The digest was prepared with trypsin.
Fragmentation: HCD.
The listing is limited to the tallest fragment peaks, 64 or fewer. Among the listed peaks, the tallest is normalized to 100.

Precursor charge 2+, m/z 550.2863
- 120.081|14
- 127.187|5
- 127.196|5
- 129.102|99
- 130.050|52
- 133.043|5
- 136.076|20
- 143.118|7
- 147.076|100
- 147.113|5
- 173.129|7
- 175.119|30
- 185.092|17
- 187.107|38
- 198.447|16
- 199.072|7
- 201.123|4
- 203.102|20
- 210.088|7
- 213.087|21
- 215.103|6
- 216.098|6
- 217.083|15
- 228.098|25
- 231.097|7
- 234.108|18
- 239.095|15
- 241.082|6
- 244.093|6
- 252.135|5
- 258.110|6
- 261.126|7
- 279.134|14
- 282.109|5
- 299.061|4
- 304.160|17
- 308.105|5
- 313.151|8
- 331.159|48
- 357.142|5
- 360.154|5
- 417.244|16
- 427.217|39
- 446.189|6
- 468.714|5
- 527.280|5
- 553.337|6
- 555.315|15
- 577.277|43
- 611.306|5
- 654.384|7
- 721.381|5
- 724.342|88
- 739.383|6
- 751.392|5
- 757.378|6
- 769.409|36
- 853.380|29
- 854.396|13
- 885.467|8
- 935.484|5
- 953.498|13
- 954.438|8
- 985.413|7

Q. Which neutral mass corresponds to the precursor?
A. Taking the proton mass 1.00728 off the m/z and then multiplying by 2 gives 1098.558 Da.

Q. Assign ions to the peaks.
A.
ion	m/z
y1	147.08
y2	234.11
y3	331.16
y4	446.19
y7	757.38
y8	885.47
b2	215.10
b5	553.34
b6	654.38
b7	769.41
b9	953.50
y1-NH3	130.05
y2-H2O	216.10
y2-NH3	217.08
y3-H2O	313.15
b7-H2O	751.39
b9-H2O	935.48
a2	187.11
internal PITD	427.22
internal PITDPS	611.31

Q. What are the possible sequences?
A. DVKPITDPSQ (confidence 0.99)

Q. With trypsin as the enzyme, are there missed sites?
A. Missed cleavages: none.

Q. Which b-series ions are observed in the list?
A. b2, b5, b6, b7 and b9.

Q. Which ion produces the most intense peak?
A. The peak at m/z 147.076 comes from y1, that is, the last residue (Q), charge 1+.